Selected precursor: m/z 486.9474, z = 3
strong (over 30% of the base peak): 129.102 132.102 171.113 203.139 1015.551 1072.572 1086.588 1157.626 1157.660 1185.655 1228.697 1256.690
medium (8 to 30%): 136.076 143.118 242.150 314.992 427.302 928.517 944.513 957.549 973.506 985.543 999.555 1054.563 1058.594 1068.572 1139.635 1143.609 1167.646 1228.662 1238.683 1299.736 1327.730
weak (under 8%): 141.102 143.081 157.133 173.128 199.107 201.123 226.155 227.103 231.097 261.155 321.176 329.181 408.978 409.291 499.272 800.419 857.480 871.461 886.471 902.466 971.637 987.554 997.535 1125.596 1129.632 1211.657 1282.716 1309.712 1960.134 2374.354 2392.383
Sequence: VAASKERSGVSLAAL
Confidence: 0.99
Modified residues: none
Elemental formula: C62H111N19O21
Monoisotopic mass: 1457.8202 Da
Precursor error: +0.1 ppm
Share of listed intensity explained: 54%
Cleavages seen: 9 of 14
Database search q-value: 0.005
Order taken from the database: V1-A2, K5-G9
Fragment matches:
- y1 +L, 132.102
- y2 +A, 203.139
- b2 +VA, 171.113
- b3 +A, 242.150
- b4 +S, 329.181
- b9, 886.471
- b10 +V, 985.543
- b11 +S, 1072.572
- b12 +L, 1185.655
- b13 +A, 1256.690
- b14 +A, 1327.730
- b11-H2O, 1054.563
- b12-H2O, 1167.646
- b13-H2O, 1238.683
- b14-H2O, 1309.712
- a2, 143.118
- a10, 957.549
- a12, 1157.660
- a13, 1228.697
- a14, 1299.736
- internal AA, 143.081
- internal SL-CO, 173.128
- internal SL, 201.123

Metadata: Sample organism: Homo sapiens. The sample: strain: Jurkat; material: cells; health: T-cell acute lymphoblastic leukemia; treatment: lysis with sodium deoxycholate; dose: 0.25% (w/v); extract: HLA class I immunoprecipitation (W6/32); fraction: pooled odd fractions. Proteolytic digestion was not part of the sample preparation. These spectra were measured on Orbitrap Fusion Lumos.